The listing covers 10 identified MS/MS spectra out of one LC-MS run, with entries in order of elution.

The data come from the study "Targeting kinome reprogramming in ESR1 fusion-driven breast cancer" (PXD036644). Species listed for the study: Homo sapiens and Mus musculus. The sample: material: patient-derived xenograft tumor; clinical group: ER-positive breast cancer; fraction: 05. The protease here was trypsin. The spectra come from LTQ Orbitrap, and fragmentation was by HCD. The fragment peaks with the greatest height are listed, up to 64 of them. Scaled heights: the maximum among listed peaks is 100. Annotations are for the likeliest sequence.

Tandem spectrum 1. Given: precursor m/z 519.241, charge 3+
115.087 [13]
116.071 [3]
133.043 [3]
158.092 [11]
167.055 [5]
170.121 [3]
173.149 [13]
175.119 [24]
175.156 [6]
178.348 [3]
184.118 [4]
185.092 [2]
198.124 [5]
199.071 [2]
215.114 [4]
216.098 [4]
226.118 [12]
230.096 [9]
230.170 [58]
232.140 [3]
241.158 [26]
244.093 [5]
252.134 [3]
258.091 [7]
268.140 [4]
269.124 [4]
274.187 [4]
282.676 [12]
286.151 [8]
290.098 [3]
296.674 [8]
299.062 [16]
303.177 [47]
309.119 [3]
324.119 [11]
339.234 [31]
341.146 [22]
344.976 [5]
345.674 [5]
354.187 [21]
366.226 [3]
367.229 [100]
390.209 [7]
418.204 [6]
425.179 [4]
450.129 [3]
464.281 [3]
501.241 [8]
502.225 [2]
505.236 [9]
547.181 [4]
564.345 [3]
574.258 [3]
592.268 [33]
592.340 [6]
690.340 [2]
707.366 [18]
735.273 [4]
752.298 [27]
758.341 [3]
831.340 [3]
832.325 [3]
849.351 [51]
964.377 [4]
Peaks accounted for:
367.229,b1+
230.170,tag ion
849.351,y8+
303.177,y3+
592.268,y6+
339.234,a1+
752.298,y7+
175.119,y1+
341.146,internal PQD
354.187,b4++
707.366,b4+
226.118,internal PQ
158.092,y1-NH3+
505.236,y5+
230.096,internal PC(cam)-CO
296.674,b3++
286.151,y3-NH3+
258.091,internal PC(cam)
592.340,b3+
418.204,y4+
198.124,internal PQ-CO
345.674,b4-NH3++
244.093,internal QD
215.114,y2-NH3+
425.179,y8++
216.098,internal QD-CO
547.181,internal PC(cam)SSD
735.273,y7-NH3+
184.118,b1++
964.377,y9+
831.340,y8-H2O+
832.325,y8-NH3+
133.043,imm(C(cam))
232.140,y2+
290.098,internal SSD
464.281,b2+
564.345,a3+
574.258,y6-H2O+
450.129,internal C(cam)SSD
690.340,b4-NH3+
Proposed peptide: (tmt)-HPQDPC(cam)SSDAGR
Certainty: near certain, 99%
Elemental formula: C59[13C]4H99N20[15N]O23S
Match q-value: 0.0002
Protein match: Chordin-like protein 2 (CHRDL2, Q6WN34)

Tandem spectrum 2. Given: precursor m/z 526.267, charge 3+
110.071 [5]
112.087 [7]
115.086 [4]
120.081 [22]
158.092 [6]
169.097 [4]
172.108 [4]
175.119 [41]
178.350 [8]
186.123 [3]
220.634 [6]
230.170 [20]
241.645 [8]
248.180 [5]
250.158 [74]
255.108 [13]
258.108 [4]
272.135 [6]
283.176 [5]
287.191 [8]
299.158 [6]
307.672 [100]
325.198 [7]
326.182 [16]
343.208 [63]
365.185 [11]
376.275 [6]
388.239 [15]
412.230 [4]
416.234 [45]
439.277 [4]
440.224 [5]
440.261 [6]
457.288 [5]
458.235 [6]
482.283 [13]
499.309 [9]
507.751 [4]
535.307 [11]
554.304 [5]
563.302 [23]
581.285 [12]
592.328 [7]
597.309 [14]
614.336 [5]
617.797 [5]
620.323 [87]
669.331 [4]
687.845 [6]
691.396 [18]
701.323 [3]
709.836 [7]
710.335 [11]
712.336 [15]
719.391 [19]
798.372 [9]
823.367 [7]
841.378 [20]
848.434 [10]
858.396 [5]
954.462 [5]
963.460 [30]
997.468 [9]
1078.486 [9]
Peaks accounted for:
307.672,y5++
620.323,b4+
250.158,y4++
343.208,y3+
416.234,b2+
175.119,y1+
963.460,b7+
563.302,b3+
120.081,imm(F)
230.170,tag ion
841.378,y7-NH3+
719.391,b5+
691.396,a5+
326.182,y3-NH3+
388.239,a2+
712.336,y6-NH3+
597.309,y5-NH3+
482.283,y4-NH3+
581.285,y10++
365.185,y6++
535.307,a3+
848.434,b6+
499.309,y4+
1078.486,b8+
997.468,y9-NH3+
241.645,y4-NH3++
287.191,b1+
325.198,y3-H2O+
592.328,a4+
112.087,imm(R-NH3)
272.135,internal DR
158.092,y1-NH3+
299.158,y5-NH3++
440.224,internal DRPA
617.797,b9++
614.336,y5+
169.097,internal PA
507.751,y9++
172.108,y3++
Proposed peptide: (tmt)-GEFGVEDDRPAR
Certainty: near certain, 99%
Elemental formula: C64[13C]4H106N19[15N]O23
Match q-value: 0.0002
Protein match: GRIP and coiled-coil domain-containing protein 1 (GCC1, Q96CN9)

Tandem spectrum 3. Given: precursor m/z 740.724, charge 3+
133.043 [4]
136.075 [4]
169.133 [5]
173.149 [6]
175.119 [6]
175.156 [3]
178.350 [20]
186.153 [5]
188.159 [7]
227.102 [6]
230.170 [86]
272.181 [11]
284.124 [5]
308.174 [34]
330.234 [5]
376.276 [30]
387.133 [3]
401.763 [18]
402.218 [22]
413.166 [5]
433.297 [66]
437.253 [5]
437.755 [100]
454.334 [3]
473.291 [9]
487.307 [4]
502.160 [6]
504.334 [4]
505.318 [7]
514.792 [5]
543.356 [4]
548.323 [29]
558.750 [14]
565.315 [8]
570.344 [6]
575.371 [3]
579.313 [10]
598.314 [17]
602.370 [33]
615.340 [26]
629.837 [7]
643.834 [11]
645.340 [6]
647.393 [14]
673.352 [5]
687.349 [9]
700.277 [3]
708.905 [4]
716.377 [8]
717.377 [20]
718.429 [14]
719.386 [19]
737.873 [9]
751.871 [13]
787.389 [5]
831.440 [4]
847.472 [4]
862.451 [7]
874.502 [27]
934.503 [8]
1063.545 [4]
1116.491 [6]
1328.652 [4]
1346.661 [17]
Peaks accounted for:
437.755,b4++
230.170,tag ion
433.297,y2+
376.276,y1+
548.323,y3+
874.502,b4+
402.218,b2+
1346.661,y11+
647.393,y4+
718.429,y5+
751.871,b10++
643.834,b8++
579.313,b7++
687.349,b9++
473.291,internal DK(tmt)
934.503,y7+
570.344,internal K(tmt)DP
284.124,internal PGE
413.166,internal PGEE
787.389,b11++
514.792,b6++
1063.545,y8+
847.472,y6+
1328.652,y11-H2O+
Proposed peptide: (tmt)-GDK(tmt)DPGEESEAVDGK(tmt)
Certainty: near certain, 99%
Elemental formula: C85[13C]12H157N20[15N]3O35
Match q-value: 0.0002

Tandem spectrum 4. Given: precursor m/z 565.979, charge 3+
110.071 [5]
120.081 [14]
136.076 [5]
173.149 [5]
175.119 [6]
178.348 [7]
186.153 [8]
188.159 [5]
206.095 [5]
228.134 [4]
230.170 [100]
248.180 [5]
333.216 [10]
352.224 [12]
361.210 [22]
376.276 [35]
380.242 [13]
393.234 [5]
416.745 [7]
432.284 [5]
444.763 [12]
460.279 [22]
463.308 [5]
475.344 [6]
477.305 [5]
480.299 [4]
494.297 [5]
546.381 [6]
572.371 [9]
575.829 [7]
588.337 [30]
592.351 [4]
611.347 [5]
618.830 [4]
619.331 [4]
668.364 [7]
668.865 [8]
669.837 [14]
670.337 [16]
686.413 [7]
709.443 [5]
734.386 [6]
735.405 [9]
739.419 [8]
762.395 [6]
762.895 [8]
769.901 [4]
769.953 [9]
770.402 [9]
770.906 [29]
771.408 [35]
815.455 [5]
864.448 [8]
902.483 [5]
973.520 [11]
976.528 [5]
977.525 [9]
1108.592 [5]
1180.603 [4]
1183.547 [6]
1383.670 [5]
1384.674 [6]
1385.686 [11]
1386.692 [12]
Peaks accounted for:
230.170,tag ion
376.276,y1+
588.337,b3+
361.210,b1+
460.279,b2+
120.081,imm(F)
352.224,y4++
333.216,a1+
735.405,b4+
572.371,y3-NH3+
864.448,b5+
668.865,y9++ isotope
668.364,y9++
686.413,y4-NH3+
416.745,y5++
815.455,y5-NH3+
432.284,a2+
1108.592,y7+
619.331,y8++ isotope
618.830,y8++
Proposed peptide: (tmt)-MVQFEENGRK(tmt)
Certainty: near certain, 99%
Elemental formula: C68[13C]8H124N18[15N]2O21S
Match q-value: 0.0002
Protein match: T-complex protein 1 subunit gamma (CCT3, P49368)

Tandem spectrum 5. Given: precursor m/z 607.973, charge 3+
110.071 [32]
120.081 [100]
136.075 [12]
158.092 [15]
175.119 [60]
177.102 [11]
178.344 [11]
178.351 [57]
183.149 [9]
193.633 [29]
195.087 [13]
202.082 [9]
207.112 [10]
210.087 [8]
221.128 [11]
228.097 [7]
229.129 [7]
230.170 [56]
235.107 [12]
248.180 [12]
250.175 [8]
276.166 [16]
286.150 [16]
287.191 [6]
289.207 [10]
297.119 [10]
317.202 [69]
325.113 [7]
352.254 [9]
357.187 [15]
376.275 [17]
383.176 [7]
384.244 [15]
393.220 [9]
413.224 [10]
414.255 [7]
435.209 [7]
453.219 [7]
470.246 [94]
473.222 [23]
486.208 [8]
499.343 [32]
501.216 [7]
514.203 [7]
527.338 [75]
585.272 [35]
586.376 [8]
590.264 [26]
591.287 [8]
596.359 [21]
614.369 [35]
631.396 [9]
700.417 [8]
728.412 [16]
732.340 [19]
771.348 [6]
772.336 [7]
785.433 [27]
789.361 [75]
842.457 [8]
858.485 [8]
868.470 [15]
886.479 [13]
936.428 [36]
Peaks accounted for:
120.081,imm(F)
470.246,y4+
527.338,b3+
789.361,y7+
317.202,b1+
175.119,y1+
230.170,tag ion
936.428,y8+
614.369,b4+
585.272,y5+
499.343,a3+
110.071,imm(H)
785.433,b6+
596.359,b4-H2O+
732.340,y6+
728.412,b5+
276.166,y2+
868.470,b7-H2O+
158.092,y1-NH3+
886.479,b7+
195.087,internal GH
289.207,a1+
413.224,y3+
202.082,internal SN
858.485,a7+
586.376,a4+
700.417,a5+
414.255,b2+
772.336,y7-NH3+
453.219,y4-NH3+
771.348,y7-H2O+
Proposed peptide: (tmt)-SPISNGTFGFDGHTR
Certainty: near certain, 99%
Elemental formula: C77[13C]4H121N22[15N]O25
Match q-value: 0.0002
Protein match: Sodium-dependent phosphate transporter 2 (SLC20A2, Q08357)

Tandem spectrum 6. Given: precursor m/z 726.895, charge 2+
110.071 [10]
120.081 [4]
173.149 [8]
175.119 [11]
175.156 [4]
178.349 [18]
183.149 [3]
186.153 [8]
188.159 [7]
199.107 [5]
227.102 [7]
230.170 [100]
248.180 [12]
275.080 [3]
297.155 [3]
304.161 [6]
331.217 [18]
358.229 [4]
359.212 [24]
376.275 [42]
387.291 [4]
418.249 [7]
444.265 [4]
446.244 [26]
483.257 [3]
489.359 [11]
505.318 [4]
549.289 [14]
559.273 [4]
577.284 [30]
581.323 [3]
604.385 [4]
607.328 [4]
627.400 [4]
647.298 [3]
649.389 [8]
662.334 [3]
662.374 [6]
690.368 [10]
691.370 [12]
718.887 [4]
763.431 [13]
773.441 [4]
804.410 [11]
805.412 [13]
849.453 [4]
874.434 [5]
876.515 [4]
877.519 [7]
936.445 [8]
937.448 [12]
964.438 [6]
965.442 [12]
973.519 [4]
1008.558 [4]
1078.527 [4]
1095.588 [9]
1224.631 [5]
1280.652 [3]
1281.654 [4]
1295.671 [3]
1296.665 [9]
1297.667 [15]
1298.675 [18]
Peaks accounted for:
230.170,tag ion
376.275,y1+
577.284,b3+
446.244,b2+
359.212,b1+
331.217,a1+
549.289,a3+
763.431,y4+
489.359,y2+
804.410,b5+
690.368,b4+
649.389,y3+
936.445,a6+
418.249,a2+
964.438,b6+
662.374,a4+
559.273,b3-H2O+
876.515,y5+
Proposed peptide: (tmt)-ESMINC(cam)IK(tmt)
Certainty: very likely, 90%
Elemental formula: C56[13C]8H111N13[15N]2O18S2
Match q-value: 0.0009
Protein match: FSD1-like protein (FSD1L, Q9BXM9)

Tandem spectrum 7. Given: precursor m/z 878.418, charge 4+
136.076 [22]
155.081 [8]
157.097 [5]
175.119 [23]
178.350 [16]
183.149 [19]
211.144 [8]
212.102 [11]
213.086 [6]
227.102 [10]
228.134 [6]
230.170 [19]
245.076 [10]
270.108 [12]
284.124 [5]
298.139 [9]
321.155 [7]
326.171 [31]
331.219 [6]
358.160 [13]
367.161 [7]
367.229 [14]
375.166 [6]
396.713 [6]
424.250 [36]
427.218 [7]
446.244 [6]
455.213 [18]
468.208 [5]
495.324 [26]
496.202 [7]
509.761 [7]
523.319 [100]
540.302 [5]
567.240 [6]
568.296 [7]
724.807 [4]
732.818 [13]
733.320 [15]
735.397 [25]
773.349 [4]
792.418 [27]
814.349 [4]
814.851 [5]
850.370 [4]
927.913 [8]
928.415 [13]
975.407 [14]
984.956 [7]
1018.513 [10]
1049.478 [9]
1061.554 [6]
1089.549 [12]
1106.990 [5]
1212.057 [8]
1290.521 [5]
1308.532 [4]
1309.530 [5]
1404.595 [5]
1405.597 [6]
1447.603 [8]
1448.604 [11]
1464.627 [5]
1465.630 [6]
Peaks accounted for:
523.319,b3+
424.250,b2+
326.171,internal PLD
792.418,b6+
495.324,a3+
735.397,b5+
175.119,y1+
136.076,imm(Y)
230.170,tag ion
183.149,internal PL-CO
455.213,internal PLDE
733.320,y11++ isotope
367.229,b1+
732.818,y11++
928.415,y15++ isotope
358.160,internal LDE
1089.549,b9+
270.108,internal PDG
212.102,internal PN
1448.604,y11-NH3+ isotope
1018.513,b8+
245.076,internal DE
227.102,internal PE
298.139,internal PEA
1447.603,y11-NH3+
927.913,y15++
155.081,internal GP
211.144,internal PL
496.202,internal PDGPE
367.161,internal PDGP
509.761,b8++
568.296,internal PLDEL
331.219,y2+
396.713,b6++
1465.630,y11+ isotope
1061.554,a9+
213.086,internal PD
228.134,internal VGA
375.166,internal YPN
567.240,internal PDGPEA
284.124,internal GPE
814.851,y12++ isotope
1464.627,y11+
157.097,internal GV
814.349,y12++
Proposed peptide: (tmt)-HGVPDGPEAPLDELVGAYPNYNEEEEERR
Certainty: very likely, 90%
Elemental formula: C149[13C]4H229N40[15N]O54
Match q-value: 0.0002
Protein match: Protein unc-93 homolog B1 (Unc93b1, Q8VCW4)

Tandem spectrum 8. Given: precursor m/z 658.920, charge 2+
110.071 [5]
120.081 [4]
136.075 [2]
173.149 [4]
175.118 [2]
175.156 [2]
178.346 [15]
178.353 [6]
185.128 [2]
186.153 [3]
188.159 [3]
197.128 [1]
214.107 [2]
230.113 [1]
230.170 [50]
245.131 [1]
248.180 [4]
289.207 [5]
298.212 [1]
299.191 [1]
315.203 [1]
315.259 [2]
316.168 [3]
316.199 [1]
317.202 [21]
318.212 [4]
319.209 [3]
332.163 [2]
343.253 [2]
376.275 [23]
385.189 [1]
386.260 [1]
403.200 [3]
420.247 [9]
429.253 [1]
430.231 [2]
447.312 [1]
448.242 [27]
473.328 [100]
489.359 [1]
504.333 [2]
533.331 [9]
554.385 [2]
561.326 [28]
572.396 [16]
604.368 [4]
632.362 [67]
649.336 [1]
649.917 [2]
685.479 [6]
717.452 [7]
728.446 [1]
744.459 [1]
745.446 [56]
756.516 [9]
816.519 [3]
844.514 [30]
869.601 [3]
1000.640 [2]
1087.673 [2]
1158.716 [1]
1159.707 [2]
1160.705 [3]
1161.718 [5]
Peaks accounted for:
473.328,y2+
632.362,b4+
745.446,b5+
230.170,tag ion
844.514,b6+
561.326,b3+
448.242,b2+
376.275,y1+
317.202,b1+
572.396,y3+
756.516,y5+
533.331,a3+
420.247,a2+
717.452,a5+
685.479,y4+
289.207,a1+
604.368,a4+
316.168,internal MLA
869.601,y6+
816.519,a6+
649.917,p-H2O++
430.231,b2-H2O+
185.128,internal LA
554.385,y3-H2O+
1000.640,y7+
245.131,internal ML
298.212,internal LAI
197.128,internal VP
429.253,internal MLAI
Proposed peptide: (tmt)-SMLAIVPK(tmt)
Certainty: near certain, 99%
Elemental formula: C55[13C]8H111N11[15N]2O14S
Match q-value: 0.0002
Protein match: SH3 domain-containing protein 19 (SH3D19, Q5HYK7)

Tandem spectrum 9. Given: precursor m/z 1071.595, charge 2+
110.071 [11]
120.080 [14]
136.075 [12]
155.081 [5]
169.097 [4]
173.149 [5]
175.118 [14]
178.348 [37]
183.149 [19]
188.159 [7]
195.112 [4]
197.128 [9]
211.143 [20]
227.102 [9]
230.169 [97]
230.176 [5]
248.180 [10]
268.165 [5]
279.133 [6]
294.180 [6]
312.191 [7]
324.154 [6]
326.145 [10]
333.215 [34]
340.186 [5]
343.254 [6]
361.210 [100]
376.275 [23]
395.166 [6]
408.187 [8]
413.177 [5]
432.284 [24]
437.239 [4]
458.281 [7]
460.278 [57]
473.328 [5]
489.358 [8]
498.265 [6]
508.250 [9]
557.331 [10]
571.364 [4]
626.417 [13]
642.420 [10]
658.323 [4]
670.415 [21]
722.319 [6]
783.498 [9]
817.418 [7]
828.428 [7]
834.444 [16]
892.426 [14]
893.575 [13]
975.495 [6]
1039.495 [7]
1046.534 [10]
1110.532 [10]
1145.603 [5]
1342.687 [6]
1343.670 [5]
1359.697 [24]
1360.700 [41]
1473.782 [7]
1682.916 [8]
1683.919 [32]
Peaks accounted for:
361.210,b1+
230.169,tag ion
460.278,b2+
333.215,a1+
432.284,a2+
1359.697,y13+
670.415,b4+
834.444,y7+
120.080,imm(F)
175.118,y1+
642.420,a4+
326.145,internal PGGN
557.331,b3+
783.498,b5+
1682.916,y16+
817.418,y7-NH3+
312.191,internal PLT
294.180,internal PLT-H2O
268.165,internal IPG
413.177,internal PGGNS
Proposed peptide: (tmt)-MVPIIPGGNSIPLTFSNR
Certainty: very likely, 90%
Elemental formula: C94[13C]4H161N24[15N]O26S
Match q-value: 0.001

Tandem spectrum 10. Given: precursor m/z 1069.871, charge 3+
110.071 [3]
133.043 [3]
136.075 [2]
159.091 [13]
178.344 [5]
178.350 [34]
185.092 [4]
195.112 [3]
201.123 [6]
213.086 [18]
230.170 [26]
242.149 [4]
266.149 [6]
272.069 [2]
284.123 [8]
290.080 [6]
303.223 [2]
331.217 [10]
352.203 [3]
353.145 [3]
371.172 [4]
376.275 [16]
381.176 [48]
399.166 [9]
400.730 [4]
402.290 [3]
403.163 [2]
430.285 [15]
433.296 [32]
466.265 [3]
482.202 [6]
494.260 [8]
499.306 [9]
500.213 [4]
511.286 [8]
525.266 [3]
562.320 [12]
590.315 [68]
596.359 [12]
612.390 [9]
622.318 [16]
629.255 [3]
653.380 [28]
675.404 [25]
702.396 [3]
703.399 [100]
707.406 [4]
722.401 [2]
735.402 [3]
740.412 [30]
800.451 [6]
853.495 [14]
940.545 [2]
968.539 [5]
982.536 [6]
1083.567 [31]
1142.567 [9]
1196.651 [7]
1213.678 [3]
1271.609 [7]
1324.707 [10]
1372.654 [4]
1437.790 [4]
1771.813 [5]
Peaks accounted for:
703.399,b4+
590.315,b3+
381.176,internal PPAD
433.296,y2+
1083.567,b8+
740.412,y5+
653.380,y4+
230.170,tag ion
675.404,a4+
213.086,internal PD
376.275,y1+
622.318,internal PPADLQ
430.285,b2+
853.495,y6+
159.091,imm(W)
596.359,y3+
562.320,a3+
1324.707,b10+
331.217,b1+
399.166,internal PDW
1142.567,y8+
284.123,internal PAD
494.260,internal PPADL
1196.651,b9+
1271.609,y9+
290.080,internal EC(cam)
982.536,y7+
800.451,b5+
266.149,internal PPA
201.123,internal LS
968.539,b7+
1372.654,y10+
185.092,internal PD-CO
500.213,internal PDWT
1437.790,b11+
242.149,internal LQ
371.172,internal C(cam)LP
402.290,a2+
525.266,internal PADLQ
133.043,imm(C(cam))
629.255,internal PDWTE
195.112,internal PP
136.075,imm(Y)
722.401,y5-H2O+
403.163,internal DWT
303.223,a1+
940.545,a7+
272.069,internal EC(cam)-H2O
Proposed peptide: (tmt)-TVC(cam)LPPADLQLPDWTEC(cam)ELSGYGK(tmt)
Certainty: near certain, 99%
Elemental formula: C137[13C]8H225N31[15N]2O44S2
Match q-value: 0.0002
Protein match: Tissue-type plasminogen activator (PLAT, P00750)